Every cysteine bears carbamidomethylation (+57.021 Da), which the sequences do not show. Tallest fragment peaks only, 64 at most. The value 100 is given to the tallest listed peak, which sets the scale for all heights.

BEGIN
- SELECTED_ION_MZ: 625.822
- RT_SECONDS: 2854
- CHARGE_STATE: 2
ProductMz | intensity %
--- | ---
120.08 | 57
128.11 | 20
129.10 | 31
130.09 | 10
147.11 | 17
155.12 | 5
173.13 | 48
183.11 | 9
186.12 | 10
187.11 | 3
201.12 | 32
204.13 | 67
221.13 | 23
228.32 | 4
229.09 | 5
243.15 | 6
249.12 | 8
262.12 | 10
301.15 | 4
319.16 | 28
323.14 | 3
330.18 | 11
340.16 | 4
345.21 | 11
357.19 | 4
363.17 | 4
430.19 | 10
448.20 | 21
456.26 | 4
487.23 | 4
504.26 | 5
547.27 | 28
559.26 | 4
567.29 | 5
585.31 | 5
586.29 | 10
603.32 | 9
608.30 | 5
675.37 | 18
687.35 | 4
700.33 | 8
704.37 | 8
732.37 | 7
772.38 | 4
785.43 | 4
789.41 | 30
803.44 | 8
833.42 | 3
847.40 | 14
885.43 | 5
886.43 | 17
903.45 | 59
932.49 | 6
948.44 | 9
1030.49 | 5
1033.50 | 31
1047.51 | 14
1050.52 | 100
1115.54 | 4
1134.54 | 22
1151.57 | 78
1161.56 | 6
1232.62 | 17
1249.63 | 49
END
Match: VTFNNKVEDGK
Conf.: near certain
Calculated mass: 1249.6303 Da
Share of listed intensity explained: 81%
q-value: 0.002
Protein match: PilA1 (pilA1, B6SE73)
Position in protein: 104-114
Observed mass: 1249.629 Da
Identified fragments: 147.11 y1+ +K, 204.13 y2+ +G, 319.16 y3+ +D, 448.20 y4+ +E, 547.27 y5+ +V, 675.37 y6+ +K, 789.41 y7+ +N, 903.45 y8+ +N, 1050.52 y9+ +F, 1151.57 y10+ +T, 201.12 b2+ +VT, 704.37 b6+, 803.44 b7+ +V, 932.49 b8+ +E, 1047.51 b9+ +D, 129.10 y1-H2O+, 130.09 y1-NH3+, 186.12 y2-H2O+, 187.11 y2-NH3+, 301.15 y3-H2O+, 430.19 y4-H2O+, 772.38 y7-NH3+, 886.43 y8-NH3+, 1033.50 y9-NH3+, 1134.54 y10-NH3+, 567.29 y10-H2O++, 183.11 b2-H2O+, 330.18 b3-H2O+, 687.35 b6-NH3+, 785.43 b7-H2O+, 1030.49 b9-NH3+, 173.13 a2+, 221.13 int TF-CO, 229.09 int NN, 243.15 int NK, 249.12 int TF, 262.12 int FN, 357.19 int NNK, 363.17 int TFN, 456.26 int NNKV, 504.26 int FNNK, 120.08 F immonium

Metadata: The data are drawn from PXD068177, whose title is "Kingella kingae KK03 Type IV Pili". The analysed material came from Kingella kingae PYKK081. The protein sample was treated with trypsin for digestion. Spectrometer: Orbitrap Exploris 480.